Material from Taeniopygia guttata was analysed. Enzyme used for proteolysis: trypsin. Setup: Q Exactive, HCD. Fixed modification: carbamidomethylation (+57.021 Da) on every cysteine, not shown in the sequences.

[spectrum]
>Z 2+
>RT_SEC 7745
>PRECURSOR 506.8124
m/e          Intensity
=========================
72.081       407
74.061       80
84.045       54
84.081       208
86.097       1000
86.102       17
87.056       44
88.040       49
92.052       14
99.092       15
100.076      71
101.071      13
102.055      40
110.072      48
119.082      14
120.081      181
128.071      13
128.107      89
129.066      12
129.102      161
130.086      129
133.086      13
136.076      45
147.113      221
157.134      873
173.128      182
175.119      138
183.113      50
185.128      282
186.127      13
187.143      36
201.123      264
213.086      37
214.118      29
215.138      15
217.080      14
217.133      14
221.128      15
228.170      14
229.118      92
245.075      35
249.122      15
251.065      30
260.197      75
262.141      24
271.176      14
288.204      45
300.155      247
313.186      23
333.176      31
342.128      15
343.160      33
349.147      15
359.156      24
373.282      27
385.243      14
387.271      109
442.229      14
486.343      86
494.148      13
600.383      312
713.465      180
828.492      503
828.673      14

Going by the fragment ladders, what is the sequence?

A neutral mass of 1011.610 Da follows from the precursor at m/z 506.8124 with charge 2+.

With water plus a proton (19.018) as the starting point, the y ladder from the C-terminus reads:
y1 175.119: +156.101 = R
y2 288.204: +113.085 = L/I
y3 387.271: +99.067 = V
y4 486.343: +99.072 = V
y5 600.383: +114.040 = N
y6 713.465: +113.082 = L/I
y7 828.492: +115.027 = D
Difference between MH+ and the last y ion: 184.13 = perhaps A + L/I (order unknown)

Here is the b series, read from the N-terminus and starting from a proton (1.007):
b2 185.128: +184.121 = perhaps A + L/I (order unknown)
b3 300.155: +115.027 = D

Reading, N- to C-terminus: [gap 184.121]DLNVVLR (unresolved stretches are given as masses). L = Leu or Ile.

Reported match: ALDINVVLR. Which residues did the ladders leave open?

184.121 Da is AL, whose residues add up to 184.121.
Peptide mass: 1011.608 Da (calculated).

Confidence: 0.99
What each peak is: 72.081 = imm(V), 86.097 = imm(L/I), 87.056 = imm(N), 88.040 = imm(D), 157.134 = a2, 175.119 = y1, 185.128 = b2, 201.123 = internal-LD-CO, 214.118 = internal-NV, 229.118 = internal-LD, 271.176 = y2-NH3, 288.204 = y2, 300.155 = b3, 313.186 = internal-NVV, 343.160 = internal-DIN, 387.271 = y3, 442.229 = internal-DINV, 486.343 = y4, 600.383 = y5, 713.465 = y6, 828.492 = y7